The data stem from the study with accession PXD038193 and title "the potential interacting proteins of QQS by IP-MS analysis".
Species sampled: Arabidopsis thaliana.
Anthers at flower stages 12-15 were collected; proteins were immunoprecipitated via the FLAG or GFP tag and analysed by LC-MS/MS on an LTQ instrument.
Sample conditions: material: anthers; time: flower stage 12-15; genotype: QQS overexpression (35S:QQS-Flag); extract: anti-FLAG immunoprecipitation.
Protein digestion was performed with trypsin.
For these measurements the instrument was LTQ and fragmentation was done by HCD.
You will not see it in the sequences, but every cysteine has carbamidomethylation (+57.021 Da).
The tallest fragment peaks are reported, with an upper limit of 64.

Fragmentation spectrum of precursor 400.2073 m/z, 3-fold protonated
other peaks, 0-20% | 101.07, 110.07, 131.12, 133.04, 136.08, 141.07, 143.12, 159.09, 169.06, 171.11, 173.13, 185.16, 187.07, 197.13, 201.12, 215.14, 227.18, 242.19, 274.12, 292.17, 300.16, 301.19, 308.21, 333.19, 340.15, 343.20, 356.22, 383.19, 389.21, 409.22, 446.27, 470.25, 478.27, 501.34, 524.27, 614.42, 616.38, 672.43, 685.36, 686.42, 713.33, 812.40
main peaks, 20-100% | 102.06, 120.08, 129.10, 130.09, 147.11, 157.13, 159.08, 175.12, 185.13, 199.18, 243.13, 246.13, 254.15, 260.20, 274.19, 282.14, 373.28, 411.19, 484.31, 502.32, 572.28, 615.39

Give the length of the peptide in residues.
10 residues.

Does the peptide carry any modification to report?
The answer is no.

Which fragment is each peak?
y1+ 147.11, y1-NH3+ 130.09, y1-H2O+ 129.10, a2+ 246.13, y6+ 713.33, Imm-H 110.07, b2+ 274.12, y7+ 812.40, Imm-W 159.09, y2+ 333.19, Imm-C(cam) 133.04, y3+ 470.25

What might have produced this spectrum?
LCLVGADHWK (near certain)